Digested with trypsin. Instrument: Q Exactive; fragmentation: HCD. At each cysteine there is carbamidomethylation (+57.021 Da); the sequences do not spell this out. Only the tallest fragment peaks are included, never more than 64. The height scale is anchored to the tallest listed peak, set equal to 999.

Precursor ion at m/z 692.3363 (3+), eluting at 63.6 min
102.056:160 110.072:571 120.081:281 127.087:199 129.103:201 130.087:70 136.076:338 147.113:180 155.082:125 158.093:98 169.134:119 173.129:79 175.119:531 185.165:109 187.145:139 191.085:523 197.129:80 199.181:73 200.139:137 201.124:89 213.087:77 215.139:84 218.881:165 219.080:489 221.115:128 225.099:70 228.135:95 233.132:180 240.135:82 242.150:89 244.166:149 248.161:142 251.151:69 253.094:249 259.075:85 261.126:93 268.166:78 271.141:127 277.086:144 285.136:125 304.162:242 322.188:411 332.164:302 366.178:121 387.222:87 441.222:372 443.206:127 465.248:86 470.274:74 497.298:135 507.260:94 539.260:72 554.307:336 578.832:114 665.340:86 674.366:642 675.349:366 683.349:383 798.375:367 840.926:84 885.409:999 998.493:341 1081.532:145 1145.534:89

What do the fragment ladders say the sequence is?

Precursor (3+) at m/z 692.3363: neutral mass 2073.987 Da.

y series (read from the C-terminus; start 19.018, water plus a proton):
y1 175.119: +156.101 = R
y2 304.162: +129.043 = E
y3 441.222: +137.060 = H
y4 554.307: +113.085 = L/I
y5 683.349: +129.042 = E
y6 798.375: +115.026 = D
y7 885.409: +87.034 = S
y8 998.493: +113.084 = L/I
y9 1145.534: +147.041 = M(+15.99)
Subtracting the last y ion from MH+: 929.46 = a stretch that the mass alone does not identify

b ions, from the N-terminus, starting at a proton (1.007):
b2 219.080: +218.073 = tentatively A + M(+15.99), or M + S, order unknown
b3 332.164: +113.084 = L/I

b 332.164 plus y 1145.534 differs from the neutral mass plus two protons by 598.30 = a stretch that the mass alone does not identify

These singly charged ions give only part of the sequence: {218.073}L{598.30}M[+15.9949]LSDELHER. I and L are not distinguished.

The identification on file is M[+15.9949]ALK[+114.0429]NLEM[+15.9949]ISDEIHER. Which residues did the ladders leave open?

218.073 = M[+15.9949]A (calculated 218.073)
598.30 = K[+114.0429]NLE (calculated 598.307)
Calculated mass 2073.982 Da; observed 2073.987 Da.

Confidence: 99%
Labelled peaks: 885.409 [y7], 110.072 [immonium H], 175.119 [y1], 191.085 [a2], 219.080 [b2], 683.349 [y5], 441.222 [y3], 798.375 [y6], 998.493 [y8], 554.307 [y4], 332.164 [b3], 304.162 [y2], 233.132 [internal M[+15.9949]I-CO], 102.056 [immonium E], 1081.532 [y9-CH4SO], 277.086 [internal EM[+15.9949]], 200.139 [internal NL-CO], 221.115 [y3^2+], 443.206 [y7^2+], 155.082 [b2-CH4SO], 158.093 [y1-NH3], 228.135 [internal NL], 261.126 [internal M[+15.9949]I], 201.124 [internal IS], 1145.534 [y9], 665.340 [y5-H2O], 259.075 [internal EM[+15.9949]-H2O], 173.129 [internal IS-CO], 268.166 [b3-CH4SO], 470.274 [internal LK[+114.0429]N], 539.260 [b8^2+], 251.151 [internal IH]